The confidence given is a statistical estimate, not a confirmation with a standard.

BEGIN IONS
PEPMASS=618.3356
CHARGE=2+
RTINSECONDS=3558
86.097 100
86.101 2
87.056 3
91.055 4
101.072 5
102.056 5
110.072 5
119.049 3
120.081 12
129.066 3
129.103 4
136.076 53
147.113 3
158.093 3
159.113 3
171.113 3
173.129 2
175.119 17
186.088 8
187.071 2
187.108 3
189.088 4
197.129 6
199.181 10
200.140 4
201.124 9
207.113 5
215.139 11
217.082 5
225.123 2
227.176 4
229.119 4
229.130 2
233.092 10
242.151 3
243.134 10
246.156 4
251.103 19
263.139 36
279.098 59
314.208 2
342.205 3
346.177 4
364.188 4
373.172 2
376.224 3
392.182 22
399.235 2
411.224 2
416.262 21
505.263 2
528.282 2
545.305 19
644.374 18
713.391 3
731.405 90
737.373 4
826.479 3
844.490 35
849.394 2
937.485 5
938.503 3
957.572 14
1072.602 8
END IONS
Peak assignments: 175.119 = y(1)+ +R, 246.156 = y(2)+ +A, 416.262 = y(4)+ +GL, 545.305 = y(5)+ +E, 644.374 = y(6)+ +V, 731.405 = y(7)+ +S, 844.490 = y(8)+ +L, 957.572 = y(9)+ +L, 1072.602 = y(10)+ +D, 279.098 = b(2)+ +YD, 392.182 = b(3)+ +L, 505.263 = b(4)+ +L, 158.093 = y(1)-NH3+, 229.130 = y(2)-NH3+, 399.235 = y(4)-NH3+, 528.282 = y(5)-NH3+, 713.391 = y(7)-H2O+, 826.479 = y(8)-H2O+, 251.103 = a(2)+, 364.188 = a(3)+, 159.113 = int. SV-CO, 171.113 = int. GL, 173.129 = int. LS-CO, 187.071 = int. EG, 187.108 = int. SV, 199.181 = int. LL-CO, 201.124 = int. LS, 227.176 = int. LL, 229.119 = int. DL, 242.151 = int. GLA, 314.208 = int. LLS, 342.205 = int. DLL, 373.172 = int. SVEG, 86.097 = imm L/I, 102.056 = imm E, 136.076 = imm Y
Putative peptide: YDLLSVEGLAR
Conf.: 99%
Mods: none
Chemical formula: C55H90N14O18
Monoisotopic mass: 1234.6558 Da
Mass error: +0.7 ppm
Explained intensity: 77%
Backbone bonds with an ion: 9 of 10
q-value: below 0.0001

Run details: The proteins were cleaved with trypsin. Tandem mass spectra were obtained by HCD.